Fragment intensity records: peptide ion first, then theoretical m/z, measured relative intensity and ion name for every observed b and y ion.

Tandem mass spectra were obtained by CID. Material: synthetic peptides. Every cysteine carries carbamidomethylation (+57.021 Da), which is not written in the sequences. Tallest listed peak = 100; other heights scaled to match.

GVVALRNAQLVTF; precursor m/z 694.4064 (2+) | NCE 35
256.1656; 1 <b3>
267.1339; 27 <y2>
327.2027; 1 <b4>
355.7190; 1 <b7^2+>
366.2024; 6 <y3>
391.2376; 1 <b8^2+>
440.2867; 1 <b5>
455.2669; 6 <b9^2+>
474.7667; 1 <y8^2+>
479.2864; 6 <y4>
511.8089; 73 <b10^2+>
531.3087; 1 <y9^2+>
561.3431; 54 <b11^2+>
596.3879; 3 <b6>
607.3450; 4 <y5>
611.8669; 100 <b12^2+>
616.3615; 1 <y11^2+>
678.3821; 1 <y6>
710.4308; 1 <b7>
781.4679; 8 <b8>
792.4250; 1 <y7>
909.5265; 23 <b9>
948.5261; 1 <y8>
1022.6105; 28 <b10>
1061.6102; 1 <y9>
1121.6790; 69 <b11>
1132.6473; 1 <y10>
1222.7267; 1 <b12>
1231.7157; 1 <y11>

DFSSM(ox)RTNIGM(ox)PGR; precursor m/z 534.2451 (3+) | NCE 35
165.1002; 1 <y3^2+>
175.1190; 2 <y1>
232.1404; 1 <y2>
238.6179; 1 <y4^2+>
263.1026; 13 <b2>
267.1287; 1 <y5^2+>
323.6707; 1 <y6^2+>
329.1932; 6 <y3>
350.1347; 4 <b3>
370.6552; 1 <b6^2+>
380.6922; 1 <y7^2+>
421.1791; 3 <b7^2+>
431.2160; 1 <y8^2+>
437.1667; 1 <b4>
476.2286; 3 <y4>
478.2005; 6 <b8^2+>
509.2665; 4 <y9^2+>
533.2501; 1 <y5>
534.7426; 1 <b9^2+>
563.2533; 2 <b10^2+>
582.7842; 7 <y10^2+>
584.2021; 2 <b5>
626.3003; 22 <y11^2+>
636.7710; 4 <b11^2+>
646.3341; 5 <y6>
669.8163; 100 <y12^2+>
685.2974; 1 <b12^2+>
713.8081; 1 <b13^2+>
740.3032; 1 <b6>
743.3505; 1 <y13^2+>
760.3770; 3 <y7>
841.3509; 2 <b7>
861.4247; 1 <y8>
955.3938; 2 <b8>
1068.4779; 1 <b9>
1125.4994; 1 <b10>

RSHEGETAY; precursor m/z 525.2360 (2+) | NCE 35
182.0812; 12 <y1>
244.1404; 1 <b2>
253.1183; 9 <y2>
284.1353; 2 <b5^2+>
348.6566; 5 <b6^2+>
354.1660; 5 <y3>
381.1993; 14 <b3>
399.1805; 43 <b7^2+>
403.6694; 1 <y7^2+>
434.6990; 100 <b8^2+>
447.1854; 10 <y8^2+>
483.2086; 1 <y4>
510.2419; 11 <b4>
567.2634; 4 <b5>
669.2726; 1 <y6>
696.3060; 15 <b6>
797.3536; 10 <b7>
806.3315; 3 <y7>
868.3907; 14 <b8>
893.3635; 1 <y8>

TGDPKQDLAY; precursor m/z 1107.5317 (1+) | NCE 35
366.2024; 1 <y3>
371.1561; 1 <b4>
481.2293; 1 <y4>
499.2511; 3 <b5>
609.2878; 7 <y5>
627.3097; 8 <b6>
737.3828; 2 <y6>
742.3366; 7 <b7>
834.4356; 100 <y7>
855.4207; 19 <b8>
926.4578; 32 <b9>
949.4625; 1 <y8>
1006.4840; 1 <y9>

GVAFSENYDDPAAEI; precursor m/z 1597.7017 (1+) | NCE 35
500.2715; 8 <y5>
591.2773; 1 <b6>
615.2985; 6 <y6>
705.3203; 2 <b7>
730.3254; 3 <y7>
868.3835; 9 <b8>
893.3887; 8 <y8>
983.4105; 16 <b9>
1007.4316; 13 <y9>
1098.4375; 77 <b10>
1223.5062; 6 <y11>
1266.5273; 35 <b12>
1337.5645; 63 <b13>
1370.5747; 7 <y12>
1441.6118; 12 <y13>
1466.6071; 100 <b14>

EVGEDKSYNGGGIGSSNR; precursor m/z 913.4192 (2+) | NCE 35
286.1397; 1 <b3>
289.1619; 2 <y2>
376.1939; 6 <y3>
415.1823; 3 <b4>
463.2259; 10 <y4>
520.2474; 40 <y5>
530.2093; 7 <b5>
540.2357; 1 <b10^2+>
541.2547; 1 <y11^2+>
568.7463; 1 <b11^2+>
597.2571; 1 <b12^2+>
633.3315; 12 <y6>
648.8182; 60 <y13^2+>
658.3043; 6 <b6>
682.3099; 1 <b14^2+>
690.3529; 18 <y7>
706.3317; 42 <y14^2+>
745.3363; 9 <b7>
747.3744; 19 <y8>
769.3419; 2 <b16^2+>
799.3637; 58 <y16^2+>
804.3959; 48 <y9>
826.3633; 1 <b17^2+>
848.8979; 47 <y17^2+>
918.4388; 11 <y10>
1022.4425; 7 <b9>
1079.4640; 3 <b10>
1081.5021; 50 <y11>
1136.4855; 2 <b11>
1168.5342; 100 <y12>
1193.5070; 2 <b12>
1296.6292; 25 <y13>
1306.5909; 8 <b13>
1363.6124; 2 <b14>
1411.6560; 9 <y14>
1450.6445; 2 <b15>
1537.6765; 1 <b16>
1540.6986; 1 <y15>
1597.7201; 2 <y16>
1651.7195; 2 <b17>

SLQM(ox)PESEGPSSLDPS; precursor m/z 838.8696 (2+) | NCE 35
318.1296; 19 <y3>
329.1819; 4 <b3>
431.2137; 5 <y4>
476.2173; 48 <b4>
518.2457; 12 <y5>
573.2701; 3 <b5>
605.2777; 5 <y6>
702.3127; 57 <b6>
702.3304; 57 <y7>
759.3519; 70 <y8>
789.3447; 12 <b7>
888.3945; 11 <y9>
918.3873; 57 <b8>
975.4088; 60 <b9>
975.4266; 60 <y10>
1072.4615; 2 <b10>
1104.4691; 1 <y11>
1159.4935; 30 <b11>
1201.5219; 87 <y12>
1246.5256; 9 <b12>
1348.5573; 9 <y13>
1359.6096; 43 <b13>
1474.6366; 100 <b14>
1476.6158; 5 <y14>